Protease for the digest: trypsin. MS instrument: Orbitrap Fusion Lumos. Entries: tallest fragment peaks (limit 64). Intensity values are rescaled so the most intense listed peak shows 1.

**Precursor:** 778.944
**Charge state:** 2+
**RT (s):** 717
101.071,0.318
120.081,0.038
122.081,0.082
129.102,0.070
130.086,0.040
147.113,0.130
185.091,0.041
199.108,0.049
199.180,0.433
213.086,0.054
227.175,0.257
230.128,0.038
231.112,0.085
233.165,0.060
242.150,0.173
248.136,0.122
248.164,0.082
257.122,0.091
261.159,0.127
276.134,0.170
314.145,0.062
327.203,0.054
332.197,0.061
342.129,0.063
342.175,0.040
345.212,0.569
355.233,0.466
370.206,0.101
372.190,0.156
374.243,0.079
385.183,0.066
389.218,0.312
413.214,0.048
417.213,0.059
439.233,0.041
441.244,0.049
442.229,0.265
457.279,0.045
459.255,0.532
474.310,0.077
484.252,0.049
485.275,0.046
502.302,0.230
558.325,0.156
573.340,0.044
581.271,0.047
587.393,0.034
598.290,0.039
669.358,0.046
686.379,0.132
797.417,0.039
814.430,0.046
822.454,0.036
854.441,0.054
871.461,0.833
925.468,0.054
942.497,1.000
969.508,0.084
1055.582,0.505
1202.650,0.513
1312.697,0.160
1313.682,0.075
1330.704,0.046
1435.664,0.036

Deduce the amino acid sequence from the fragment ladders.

The precursor's neutral mass is 1555.873 Da, given m/z 778.944 and charge 2+.

y ions: C-terminus first, starting mass water plus a proton (19.018):
y1 147.113: +128.095 = K
y3 345.212: +198.099 = a gap that may be P + T (this step gives no order)
y4 459.255: +114.043 = N
y5 558.325: +99.070 = V
y6 686.379: +128.054 = Q
y8 871.461: +185.082 = a gap that may be A + N, or G + Q (this step gives no order)
y9 942.497: +71.036 = A
y10 1055.582: +113.085 = L/I
y11 1202.650: +147.068 = F
y12 1330.704: +128.054 = Q
Step from the final y ion to the whole peptide (MH+): 226.18 = perhaps L/I + L/I

b ions: N-terminus first, starting mass one proton (1.007):
b2 227.175: +226.168 = perhaps L/I + L/I
b3 355.233: +128.058 = Q
b4 502.302: +147.069 = F

These steps get as far as <gap 226.168>QFLA<gap 185.082>QVN<gap 198.099>K, leaving the gaps open. L stands for leucine or isoleucine, which have the same mass.

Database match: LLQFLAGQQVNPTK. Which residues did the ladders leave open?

LL accounts for the 226.168 gap (calc. 226.168).
GQ accounts for the 185.082 gap (calc. 185.080).
PT accounts for the 198.099 gap (calc. 198.100).
Total: 1555.872 Da calculated, 1555.873 Da from the precursor.

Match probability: 99%
Annotated peaks: 101.071 Imm-Q; 120.081 Imm-F; 129.102 y1-H2O; 130.086 y1-NH3; 147.113 y1; 199.108 int PT; 199.180 a2; 227.175 b2; 233.165 int FL-CO; 242.150 int LQ; 257.122 int QQ; 261.159 int FL; 276.134 int QF; 314.145 int GQQ; 327.203 y3-H2O; 332.197 int FLA; 342.175 int QVN; 345.212 y3; 355.233 b3; 370.206 int LAGQ; 385.183 int AGQQ; 389.218 int LQF; 413.214 int GQQV; 441.244 y4-H2O; 442.229 y4-NH3; 459.255 y4; 474.310 a4; 485.275 b4-NH3; 502.302 b4; 558.325 y5; 669.358 y6-NH3; 686.379 y6; 797.417 y7-NH3; 854.441 y8-NH3; 871.461 y8; 925.468 y9-NH3; 942.497 y9; 1055.582 y10; 1202.650 y11; 1312.697 y12-H2O; 1313.682 y12-NH3; 1330.704 y12